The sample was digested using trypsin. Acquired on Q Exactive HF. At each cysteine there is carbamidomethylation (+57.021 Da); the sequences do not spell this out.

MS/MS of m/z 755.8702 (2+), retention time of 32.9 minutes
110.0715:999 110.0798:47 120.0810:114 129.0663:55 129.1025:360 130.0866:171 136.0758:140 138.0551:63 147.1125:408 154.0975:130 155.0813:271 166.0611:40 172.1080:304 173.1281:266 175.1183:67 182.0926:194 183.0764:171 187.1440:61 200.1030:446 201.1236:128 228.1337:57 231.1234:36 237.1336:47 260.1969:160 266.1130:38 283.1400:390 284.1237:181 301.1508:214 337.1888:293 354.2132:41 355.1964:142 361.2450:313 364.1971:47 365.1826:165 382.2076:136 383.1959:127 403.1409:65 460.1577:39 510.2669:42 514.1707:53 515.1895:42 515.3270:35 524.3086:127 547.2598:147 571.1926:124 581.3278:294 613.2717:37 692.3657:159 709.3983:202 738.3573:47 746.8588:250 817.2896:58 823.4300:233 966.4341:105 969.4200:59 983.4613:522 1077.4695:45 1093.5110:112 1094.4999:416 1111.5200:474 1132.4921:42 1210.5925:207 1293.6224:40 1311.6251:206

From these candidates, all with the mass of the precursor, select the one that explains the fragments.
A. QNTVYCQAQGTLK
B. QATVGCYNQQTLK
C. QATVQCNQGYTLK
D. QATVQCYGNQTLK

It's C: QATVQCNQGYTLK.

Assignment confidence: 0.99
Peaks accounted for: 147.1125 y1, 260.1969 y2, 361.2450 y3, 524.3086 y4, 581.3278 y5, 355.1964 y6^2, 823.4300 y7, 983.4613 y8, 1111.5200 y9, 1210.5925 y10, 1311.6251 y11, 200.1030 b2, 301.1508 b3, 129.1025 y1-H2O, 130.0866 y1-NH3, 692.3657 y6-NH3, 966.4341 y8-NH3, 1093.5110 y9-H2O, 1094.4999 y9-NH3, 547.2598 y9-H2O^2, 1293.6224 y11-H2O, 182.0926 b2-H2O, 183.0764 b2-NH3, 283.1400 b3-H2O, 284.1237 b3-NH3, 382.2076 b4-H2O, 383.1959 b4-NH3, 510.2669 b5-H2O, 969.4200 b9-H2O, 1132.4921 b10-H2O, 172.1080 a2, 746.8588 precursor-H2O^2, 173.1281 int. TV-CO, 201.1236 int. TV, 228.1337 int. VQ, 403.1409 int. QCN, 460.1577 int. CNQG, 136.0758 imm(Y)